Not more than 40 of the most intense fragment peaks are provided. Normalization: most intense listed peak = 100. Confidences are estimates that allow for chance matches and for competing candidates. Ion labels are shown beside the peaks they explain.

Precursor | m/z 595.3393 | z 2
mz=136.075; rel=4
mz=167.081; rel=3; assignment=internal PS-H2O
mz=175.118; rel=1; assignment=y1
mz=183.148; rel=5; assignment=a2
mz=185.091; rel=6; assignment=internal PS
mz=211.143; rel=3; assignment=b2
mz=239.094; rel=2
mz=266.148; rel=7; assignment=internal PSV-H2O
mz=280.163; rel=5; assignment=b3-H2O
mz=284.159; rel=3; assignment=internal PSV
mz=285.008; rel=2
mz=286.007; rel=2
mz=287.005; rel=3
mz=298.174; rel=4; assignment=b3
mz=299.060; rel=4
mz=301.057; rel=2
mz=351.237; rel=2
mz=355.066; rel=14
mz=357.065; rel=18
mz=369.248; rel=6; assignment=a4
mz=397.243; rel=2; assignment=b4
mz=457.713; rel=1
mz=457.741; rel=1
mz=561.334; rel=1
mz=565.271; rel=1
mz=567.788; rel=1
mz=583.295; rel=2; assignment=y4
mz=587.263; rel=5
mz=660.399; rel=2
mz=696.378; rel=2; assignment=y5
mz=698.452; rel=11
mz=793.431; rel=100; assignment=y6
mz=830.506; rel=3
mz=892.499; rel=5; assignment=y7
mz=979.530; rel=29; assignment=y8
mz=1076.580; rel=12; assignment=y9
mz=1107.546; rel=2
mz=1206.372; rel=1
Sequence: LPSVPLNFFR
Probability correct: 99%
Mods: none; Elemental formula: C58H88N14O13; Calculated mass: 1188.6655 Da

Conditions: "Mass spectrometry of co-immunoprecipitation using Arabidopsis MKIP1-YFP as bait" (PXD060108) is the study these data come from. The biological source of the sample is Arabidopsis thaliana. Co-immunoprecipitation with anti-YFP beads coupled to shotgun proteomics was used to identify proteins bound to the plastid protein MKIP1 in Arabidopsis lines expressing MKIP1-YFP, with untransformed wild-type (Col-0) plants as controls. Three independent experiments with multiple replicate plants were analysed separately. Recorded for this sample: strain: Col-0; extract: anti-YFP co-immunoprecipitate. enzyme=trypsin. For these measurements the instrument was Q Exactive. Fragment peaks have been charge-reduced to 1+ wherever their charge could be determined.